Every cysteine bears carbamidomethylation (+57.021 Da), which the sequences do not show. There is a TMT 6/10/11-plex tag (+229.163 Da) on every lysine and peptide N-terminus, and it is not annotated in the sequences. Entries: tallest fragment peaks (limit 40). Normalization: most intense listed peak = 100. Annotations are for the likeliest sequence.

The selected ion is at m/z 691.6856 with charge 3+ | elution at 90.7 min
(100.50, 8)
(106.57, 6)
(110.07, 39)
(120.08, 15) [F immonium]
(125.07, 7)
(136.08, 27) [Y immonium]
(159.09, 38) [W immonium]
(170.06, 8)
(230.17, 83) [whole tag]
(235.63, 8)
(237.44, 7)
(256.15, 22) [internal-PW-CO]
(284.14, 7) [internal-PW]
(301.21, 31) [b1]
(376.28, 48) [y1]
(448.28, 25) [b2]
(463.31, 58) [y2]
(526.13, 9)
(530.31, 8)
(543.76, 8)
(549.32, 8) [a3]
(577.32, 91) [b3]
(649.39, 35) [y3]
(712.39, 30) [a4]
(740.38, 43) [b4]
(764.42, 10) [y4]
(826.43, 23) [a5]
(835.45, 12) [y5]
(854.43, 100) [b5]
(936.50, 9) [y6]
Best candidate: AFEYNPWTADWSK
Conf.: 0.99
PTMs: only the fixed ones
Chemical formula: C93[13C]8H139N19[15N]2O26
Error: -2.9 ppm
Share of listed intensity explained: 87%
Measured neutral mass: 2072.035 Da
Order not fixed by the main ion series: P6-W7

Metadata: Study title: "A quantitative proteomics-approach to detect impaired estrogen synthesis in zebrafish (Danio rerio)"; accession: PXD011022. The sample material stems from Danio rerio. Conditions of this sample: material: testis; time: 21 days exposure. Protease for the digest: trypsin. The data come from Q Exactive.